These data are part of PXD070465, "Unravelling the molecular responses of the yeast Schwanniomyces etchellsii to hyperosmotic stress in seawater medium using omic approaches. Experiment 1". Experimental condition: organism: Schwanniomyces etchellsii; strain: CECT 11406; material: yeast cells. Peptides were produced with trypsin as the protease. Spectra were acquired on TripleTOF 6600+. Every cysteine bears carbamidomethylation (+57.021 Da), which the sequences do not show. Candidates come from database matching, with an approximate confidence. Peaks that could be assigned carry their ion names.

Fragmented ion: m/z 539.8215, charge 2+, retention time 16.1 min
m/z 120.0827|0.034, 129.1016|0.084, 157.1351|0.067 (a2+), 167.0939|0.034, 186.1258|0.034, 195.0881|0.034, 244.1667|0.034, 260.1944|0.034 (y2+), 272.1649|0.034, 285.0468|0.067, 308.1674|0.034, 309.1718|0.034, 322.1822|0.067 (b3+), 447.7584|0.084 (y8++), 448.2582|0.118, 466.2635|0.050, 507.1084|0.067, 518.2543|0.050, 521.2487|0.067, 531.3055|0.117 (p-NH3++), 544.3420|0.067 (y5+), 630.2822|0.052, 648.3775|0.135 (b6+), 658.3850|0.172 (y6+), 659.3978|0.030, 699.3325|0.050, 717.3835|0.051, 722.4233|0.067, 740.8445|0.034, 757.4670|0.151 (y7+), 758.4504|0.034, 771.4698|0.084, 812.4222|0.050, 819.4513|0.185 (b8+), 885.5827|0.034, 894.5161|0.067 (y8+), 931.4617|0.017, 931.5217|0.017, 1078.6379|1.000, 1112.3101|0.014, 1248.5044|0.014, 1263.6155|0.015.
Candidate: AIHVNLGNKL, probability 99%
Modified residues: none; Chemical formula: C48H83N15O13; Share of listed intensity explained: 33%; Backbone bonds with an ion: 6 of 9; Measured neutral mass: 1077.628 Da; Order taken from the database: A1-I2, G7-N8, K9-L10